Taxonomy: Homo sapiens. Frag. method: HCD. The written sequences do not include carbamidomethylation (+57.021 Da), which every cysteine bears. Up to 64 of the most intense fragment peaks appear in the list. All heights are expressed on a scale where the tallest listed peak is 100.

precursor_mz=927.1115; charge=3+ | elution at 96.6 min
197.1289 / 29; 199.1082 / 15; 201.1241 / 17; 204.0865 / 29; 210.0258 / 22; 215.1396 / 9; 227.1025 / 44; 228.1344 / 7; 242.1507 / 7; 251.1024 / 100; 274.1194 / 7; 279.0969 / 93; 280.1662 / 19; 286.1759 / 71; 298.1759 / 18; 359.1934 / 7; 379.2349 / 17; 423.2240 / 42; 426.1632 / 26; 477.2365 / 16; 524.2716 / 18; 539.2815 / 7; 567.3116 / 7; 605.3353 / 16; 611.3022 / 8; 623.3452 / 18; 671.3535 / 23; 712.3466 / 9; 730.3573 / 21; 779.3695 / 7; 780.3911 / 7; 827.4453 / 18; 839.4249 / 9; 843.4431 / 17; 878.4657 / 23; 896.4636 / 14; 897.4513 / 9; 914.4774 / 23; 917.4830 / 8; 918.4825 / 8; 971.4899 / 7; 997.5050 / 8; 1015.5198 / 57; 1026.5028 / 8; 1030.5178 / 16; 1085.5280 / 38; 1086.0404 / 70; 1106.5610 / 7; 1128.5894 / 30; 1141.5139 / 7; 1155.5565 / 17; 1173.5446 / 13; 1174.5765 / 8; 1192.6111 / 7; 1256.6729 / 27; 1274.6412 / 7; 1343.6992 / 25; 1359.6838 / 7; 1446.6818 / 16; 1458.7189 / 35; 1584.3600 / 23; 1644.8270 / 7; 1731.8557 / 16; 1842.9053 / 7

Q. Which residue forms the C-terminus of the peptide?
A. V (valine).

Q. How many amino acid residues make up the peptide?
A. It contains 26 residues.

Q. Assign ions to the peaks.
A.
a2	251.1024
b2	279.0969
y3	286.1759
y10	1015.5198
int. PE	227.1025
int. PEPV	423.2240
y15	1458.7189
y11	1128.5894
int. PV	197.1289
y13	1256.6729
b3	426.1632
y14	1343.6992
y9	914.4774
y6	671.3535
int. PVT-18	280.1662
int. PEPVT	524.2716
int. PEPVTV	623.3452
int. PVT	298.1759
y8	827.4453
int. VT	201.1241
y17	1731.8557
int. PE-28	199.1082
y9-18	896.4636
int. LT	215.1396
y10-18	997.5050
int. LTSG	359.1934
int. SW	274.1194
y16	1644.8270
int. GAL	242.1507

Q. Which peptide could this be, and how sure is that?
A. DYFPEPVTVSWN[Deamidated]SGALTSGVHTFPAV
Confidence: 0.98
Competing matches: none close

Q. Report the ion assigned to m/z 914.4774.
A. The annotation at m/z 914.4774 is y9, which stands for the last 9 residues (SGVHTFPAV), charge 1+.

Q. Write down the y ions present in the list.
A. y3, y6, y8, y9, y10, y11, y13, y14, y15, y16 and y17.

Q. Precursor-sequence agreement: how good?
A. We calculate m/z 927.1132, so the error is -1.8 ppm.

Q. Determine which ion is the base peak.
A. The signal at m/z 251.1024 corresponds to a2, namely the first 2 residues (DY), charge 1+, minus CO.